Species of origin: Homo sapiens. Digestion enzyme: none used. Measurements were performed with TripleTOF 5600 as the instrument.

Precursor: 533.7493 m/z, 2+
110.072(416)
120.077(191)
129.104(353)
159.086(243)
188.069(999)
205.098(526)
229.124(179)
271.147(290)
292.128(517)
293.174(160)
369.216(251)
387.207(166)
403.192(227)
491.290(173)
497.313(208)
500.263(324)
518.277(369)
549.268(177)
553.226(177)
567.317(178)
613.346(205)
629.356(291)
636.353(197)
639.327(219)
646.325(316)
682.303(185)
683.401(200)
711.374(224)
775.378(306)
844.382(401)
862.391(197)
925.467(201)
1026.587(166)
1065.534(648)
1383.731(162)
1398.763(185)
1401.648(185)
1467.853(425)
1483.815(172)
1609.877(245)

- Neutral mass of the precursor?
  1065.484 Da, which is the difference m/z − 1.00728 multiplied by 2.

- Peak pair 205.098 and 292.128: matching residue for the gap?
  With a residue mass of 87.032, serine (S) matches the gap of 87.030.

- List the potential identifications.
  1. VLM[Oxidation]SAQESW (99%)

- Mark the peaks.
  205.098 is y1, 292.128 is y2, 500.263 is b5-H2O, 518.277 is b5, 646.325 is b6, 711.374 is b7-CH4SO, 775.378 is b7, 844.382 is b8-H2O, 862.391 is b8